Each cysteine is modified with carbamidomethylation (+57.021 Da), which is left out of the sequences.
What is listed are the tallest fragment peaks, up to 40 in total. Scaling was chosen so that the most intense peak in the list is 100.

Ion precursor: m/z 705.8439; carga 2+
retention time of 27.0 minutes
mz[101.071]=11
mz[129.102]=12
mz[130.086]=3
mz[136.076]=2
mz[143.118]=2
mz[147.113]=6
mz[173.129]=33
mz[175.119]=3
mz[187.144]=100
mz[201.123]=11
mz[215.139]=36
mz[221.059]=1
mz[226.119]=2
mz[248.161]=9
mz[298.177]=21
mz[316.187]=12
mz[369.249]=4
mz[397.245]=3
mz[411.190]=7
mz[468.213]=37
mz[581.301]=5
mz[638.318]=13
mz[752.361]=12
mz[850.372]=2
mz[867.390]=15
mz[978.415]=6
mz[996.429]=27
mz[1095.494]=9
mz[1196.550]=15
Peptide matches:
1. TLTVEDNGIGM[+31.9898]TK (confidence 90%)
Molecular formula: C57H99N15O24S | Monoisotopic mass: 1409.6708 Da | Mass error: +1.7 ppm | Bond coverage: 11 of 12 | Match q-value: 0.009 | Source protein: Heat shock protein 83-1 (LMXM_32_0312, E9B3L2) | Position in protein: 73-85 | Protein's organism: Leishmania mexicana | Measured neutral mass: 1409.673 Da | Order taken from the database: T1-L2
Ions assigned: [(147.11, "y1"), (248.16, "y2"), (411.19, "y3"), (468.21, "y4"), (581.30, "y5"), (638.32, "y6"), (752.36, "y7"), (867.39, "y8"), (996.43, "y9"), (1095.49, "y10"), (1196.55, "y11"), (215.14, "b2"), (316.19, "b3"), (129.10, "y1-H2O"), (130.09, "y1-NH3"), (978.42, "y9-H2O"), (298.18, "b3-H2O"), (397.25, "b4-H2O"), (187.14, "a2"), (173.13, "int. TV-CO"), (201.12, "int. TV"), (221.06, "int. GM[+31.9898]")]

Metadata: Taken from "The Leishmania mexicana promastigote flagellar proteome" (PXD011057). Species: Leishmania mexicana MHOM/GT/2001/U1103. Experimental condition: run type: fraction series; time: promastigote stage; material: deflagellated cell bodies; extract: detergent-soluble (1% octylglucoside supernatant); fraction: gel slice 3. Enzyme: trypsin. The peptides were measured on Q Exactive.